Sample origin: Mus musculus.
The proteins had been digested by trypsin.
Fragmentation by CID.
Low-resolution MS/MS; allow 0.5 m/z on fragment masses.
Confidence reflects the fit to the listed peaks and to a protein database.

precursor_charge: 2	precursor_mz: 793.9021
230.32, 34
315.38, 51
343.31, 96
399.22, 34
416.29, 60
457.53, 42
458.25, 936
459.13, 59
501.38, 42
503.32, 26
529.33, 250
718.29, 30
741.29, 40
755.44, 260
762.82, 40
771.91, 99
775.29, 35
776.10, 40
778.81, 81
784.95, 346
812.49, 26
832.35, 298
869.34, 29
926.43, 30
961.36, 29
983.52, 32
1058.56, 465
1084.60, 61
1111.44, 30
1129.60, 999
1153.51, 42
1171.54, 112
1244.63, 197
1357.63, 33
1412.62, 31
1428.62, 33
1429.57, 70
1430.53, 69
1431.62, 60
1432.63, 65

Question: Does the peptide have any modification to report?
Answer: Yes, it has a TMT 6/10/11-plex tag on the N-terminus.

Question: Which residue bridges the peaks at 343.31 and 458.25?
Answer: Gap 114.94: aspartate (D), residue mass 115.03.

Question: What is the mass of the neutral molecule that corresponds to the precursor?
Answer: 1585.790 Da = 2 × (m/z − 1.00728).

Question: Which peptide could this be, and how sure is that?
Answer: (tmt)-LDAPEGGGGTSPSGR - near certain, 99%

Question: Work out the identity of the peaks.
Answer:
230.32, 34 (none)
315.38, 51 (a1)
343.31, 96 (b1)
399.22, 34 (y4-NH3)
416.29, 60 (y4)
457.53, 42 (none)
458.25, 936 (b2)
459.13, 59 (b2 13C)
501.38, 42 (a3)
503.32, 26 (y5)
529.33, 250 (b3)
718.29, 30 (y8)
741.29, 40 (none)
755.44, 260 (b5)
762.82, 40 (none)
771.91, 99 (none)
775.29, 35 (y9)
776.10, 40 (none)
778.81, 81 (none)
784.95, 346 (precursor-H2O++)
812.49, 26 (b6)
832.35, 298 (y10)
869.34, 29 (none)
926.43, 30 (b8)
961.36, 29 (y11)
983.52, 32 (b9)
1058.56, 465 (y12)
1084.60, 61 (b10)
1111.44, 30 (none)
1129.60, 999 (y13)
1153.51, 42 (b11-H2O)
1171.54, 112 (b11)
1244.63, 197 (y14)
1357.63, 33 (none)
1412.62, 31 (b14)
1428.62, 33 (none)
1429.57, 70 (none)
1430.53, 69 (none)
1431.62, 60 (none)
1432.63, 65 (none)

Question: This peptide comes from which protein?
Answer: Protocadherin 7 (Pcdh7, A0A0A6YY83), residues 226 to 240.

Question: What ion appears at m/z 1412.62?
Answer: Assignment for m/z 1412.62: b14, i.e. the first 14 residues (LDAPEGGGGTSPSG), charge 1+.

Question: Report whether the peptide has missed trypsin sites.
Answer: No missed sites.